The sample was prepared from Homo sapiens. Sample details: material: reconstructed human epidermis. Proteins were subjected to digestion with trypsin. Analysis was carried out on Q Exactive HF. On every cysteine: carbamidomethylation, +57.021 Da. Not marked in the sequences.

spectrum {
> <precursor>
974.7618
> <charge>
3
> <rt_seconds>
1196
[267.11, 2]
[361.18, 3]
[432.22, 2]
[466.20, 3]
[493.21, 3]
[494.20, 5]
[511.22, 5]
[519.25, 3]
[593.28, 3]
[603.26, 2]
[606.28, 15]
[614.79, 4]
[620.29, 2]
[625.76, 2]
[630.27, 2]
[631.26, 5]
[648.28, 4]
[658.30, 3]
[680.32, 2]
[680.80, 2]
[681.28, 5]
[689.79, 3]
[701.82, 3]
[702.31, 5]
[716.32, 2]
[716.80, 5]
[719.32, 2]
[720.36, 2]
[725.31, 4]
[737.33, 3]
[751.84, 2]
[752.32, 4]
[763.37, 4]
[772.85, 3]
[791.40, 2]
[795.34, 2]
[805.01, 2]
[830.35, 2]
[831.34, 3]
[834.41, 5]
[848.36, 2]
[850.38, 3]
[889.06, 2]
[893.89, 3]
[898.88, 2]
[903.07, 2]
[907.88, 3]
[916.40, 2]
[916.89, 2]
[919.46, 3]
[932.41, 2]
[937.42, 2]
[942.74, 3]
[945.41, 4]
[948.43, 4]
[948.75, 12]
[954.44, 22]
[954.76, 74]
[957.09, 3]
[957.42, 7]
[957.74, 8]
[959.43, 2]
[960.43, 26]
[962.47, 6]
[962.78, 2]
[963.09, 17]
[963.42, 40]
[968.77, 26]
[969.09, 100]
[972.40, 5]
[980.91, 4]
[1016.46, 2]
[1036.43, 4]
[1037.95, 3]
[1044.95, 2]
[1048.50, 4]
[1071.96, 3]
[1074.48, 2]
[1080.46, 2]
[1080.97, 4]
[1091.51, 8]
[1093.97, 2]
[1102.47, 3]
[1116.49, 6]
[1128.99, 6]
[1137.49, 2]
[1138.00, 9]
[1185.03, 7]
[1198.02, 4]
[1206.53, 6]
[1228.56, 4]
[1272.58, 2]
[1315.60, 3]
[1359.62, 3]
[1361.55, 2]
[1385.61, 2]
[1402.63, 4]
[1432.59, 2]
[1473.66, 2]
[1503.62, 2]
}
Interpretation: QSGTHHAENSSGGQAASSHEQAR(cit)SSAGER
Reliability: probable
Alternatives: -
Mods: citrullination on R23
Precursor mass error: +0.1 ppm
Backbone bonds with an ion: 20 of 28
Organism: Homo sapiens
Observed mass: 2921.264 Da
Ion assignments: int. HE = 267.11; y3 = 361.18; y4 = 432.22; int. HEQA = 466.20; b5-H2O = 493.21; b5-NH3 = 494.20; b5 = 511.22; y5 = 519.25; y6 = 606.28; y11++ = 614.79; a6 = 620.29; b13++ = 625.76; b6-H2O = 630.27; b6-NH3 = 631.26; b6 = 648.28; y12++ = 658.30; b14-NH3++ = 681.28; b14++ = 689.79; y13++ = 701.82; b15-NH3++ = 716.80; b7 = 719.32; b15++ = 725.31; y14++ = 737.33; b16-NH3++ = 752.32; y7 = 763.37; y15++ = 772.85; b17-H2O++ = 795.34; b8-H2O = 830.35; b8-NH3 = 831.34; y8 = 834.41; b8 = 848.36; y27+++ = 903.07; b19-NH3++ = 907.88; y19++ = 937.42; y9 = 962.47; precursor-NH3+++ = 969.09; b20-NH3++ = 972.40; b20++ = 980.91; b21-NH3++ = 1036.43; y21++ = 1037.95; b21++ = 1044.95; y10-NH3 = 1074.48; b22++ = 1080.46; b22++ M+1 = 1080.97; y10 = 1091.51; y22-NH3++ = 1093.97; y22++ = 1102.47; y23-H2O++ = 1128.99; y23++ = 1138.00; y24-NH3++ = 1198.02; y24++ = 1206.53; y11 = 1228.56; y12 = 1315.60; b14-NH3 = 1361.55; y13-NH3 = 1385.61; y13 = 1402.63; b15-NH3 = 1432.59; y14 = 1473.66; b16-NH3 = 1503.62